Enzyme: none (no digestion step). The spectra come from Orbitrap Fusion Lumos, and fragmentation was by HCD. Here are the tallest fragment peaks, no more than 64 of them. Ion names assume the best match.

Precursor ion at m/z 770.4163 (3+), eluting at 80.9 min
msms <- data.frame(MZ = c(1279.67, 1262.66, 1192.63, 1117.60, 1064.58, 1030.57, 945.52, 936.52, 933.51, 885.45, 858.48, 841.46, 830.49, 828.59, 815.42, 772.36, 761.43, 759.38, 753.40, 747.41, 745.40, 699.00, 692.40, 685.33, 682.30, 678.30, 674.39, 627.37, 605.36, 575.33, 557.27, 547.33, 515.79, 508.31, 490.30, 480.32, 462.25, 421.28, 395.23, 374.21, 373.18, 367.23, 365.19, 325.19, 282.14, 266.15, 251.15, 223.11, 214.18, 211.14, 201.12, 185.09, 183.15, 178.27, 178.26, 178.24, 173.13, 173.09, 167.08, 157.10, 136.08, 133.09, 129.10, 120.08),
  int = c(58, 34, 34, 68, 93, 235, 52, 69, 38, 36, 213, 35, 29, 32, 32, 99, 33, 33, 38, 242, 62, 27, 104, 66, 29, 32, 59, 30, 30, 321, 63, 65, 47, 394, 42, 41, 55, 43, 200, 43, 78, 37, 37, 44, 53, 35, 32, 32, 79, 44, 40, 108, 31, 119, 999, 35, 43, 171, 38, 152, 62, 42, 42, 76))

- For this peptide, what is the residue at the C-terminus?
  G, that is, glycine.

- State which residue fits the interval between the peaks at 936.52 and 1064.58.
  That is a gap of 128.06, so it matches glutamine (Q) (residue mass 128.06).

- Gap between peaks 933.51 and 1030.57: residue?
  They sit 97.06 apart, and that matches proline (P) (residue mass 97.05).

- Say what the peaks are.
  120.08 imm. F, 157.10 a2, 167.08 b2-H2O, 173.09 y2, 183.15 int(PL-CO), 185.09 b2, 211.14 int(PL), 251.15 int(HL), 282.14 b3, 325.19 int(PLN), 365.19 int(LNH), 367.23 a4, 373.18 int(PFQ), 374.21 y7++, 395.23 b4, 421.28 int(PPLL), 462.25 int(PLNH), 480.32 a5, 490.30 b5-H2O, 508.31 b5, 515.79 y10++, 557.27 int(PSPFQ), 575.33 int(PLNHL), 605.36 b6, 674.39 b7-H2O, 685.33 int(PSPFQQ), 692.40 b7, 747.41 y7, 933.51 y9, 936.52 b9, 1030.57 y10, 1064.58 b10, 1117.60 y11, 1192.63 b11, 1279.67 b12

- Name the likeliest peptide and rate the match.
  SPPLLPSPFQQSPSVPLNHLPG (99%)

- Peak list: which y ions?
  y2, y7, y9, y10 and y11.

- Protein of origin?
  Neurogenic locus notch homolog protein 1 (NOTCH1, P46531), residues 2215 to 2236.